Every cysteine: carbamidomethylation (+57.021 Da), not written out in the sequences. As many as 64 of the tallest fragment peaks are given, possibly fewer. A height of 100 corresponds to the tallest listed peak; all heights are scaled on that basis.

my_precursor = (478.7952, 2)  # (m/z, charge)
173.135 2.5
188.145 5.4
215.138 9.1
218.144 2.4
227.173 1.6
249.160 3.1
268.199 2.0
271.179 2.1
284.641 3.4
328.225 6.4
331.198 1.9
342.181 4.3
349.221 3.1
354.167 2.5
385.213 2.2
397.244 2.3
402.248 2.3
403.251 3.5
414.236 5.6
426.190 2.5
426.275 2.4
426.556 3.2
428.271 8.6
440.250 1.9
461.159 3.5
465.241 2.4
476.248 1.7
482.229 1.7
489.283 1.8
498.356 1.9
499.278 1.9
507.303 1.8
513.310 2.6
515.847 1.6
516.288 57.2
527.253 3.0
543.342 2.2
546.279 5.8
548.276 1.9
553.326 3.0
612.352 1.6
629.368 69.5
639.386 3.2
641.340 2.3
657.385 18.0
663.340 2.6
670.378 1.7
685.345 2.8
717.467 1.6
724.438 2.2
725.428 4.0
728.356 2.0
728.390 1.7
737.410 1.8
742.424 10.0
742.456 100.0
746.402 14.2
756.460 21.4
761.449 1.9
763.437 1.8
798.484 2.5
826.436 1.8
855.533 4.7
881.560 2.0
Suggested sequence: TLLINNLR [99%]
Mods: none
Elemental formula: C42H77N13O12
Calculated monoisotopic mass: 955.5815 Da
Precursor error: -5.9 ppm
Bond coverage: 5 of 7
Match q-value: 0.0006
Protein: Uncharacterized protein YJL132W (YJL132W, P47014)
Location: 690-697
Species: Saccharomyces cerevisiae
Order not fixed by the main ion series: N6-R8
Peak annotations:
mz,ion
402.248,y3
516.288,y4
629.368,y5
742.456,y6
855.533,y7
428.271,y7++
215.138,b2
328.225,b3
271.179,y2-NH3
385.213,y3-NH3
612.352,y5-NH3
725.428,y6-NH3
227.173,LL internal

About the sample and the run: Species sampled: Saccharomyces cerevisiae. Proteins were subjected to digestion with trypsin. What were the spectra measured on? timsTOF Pro.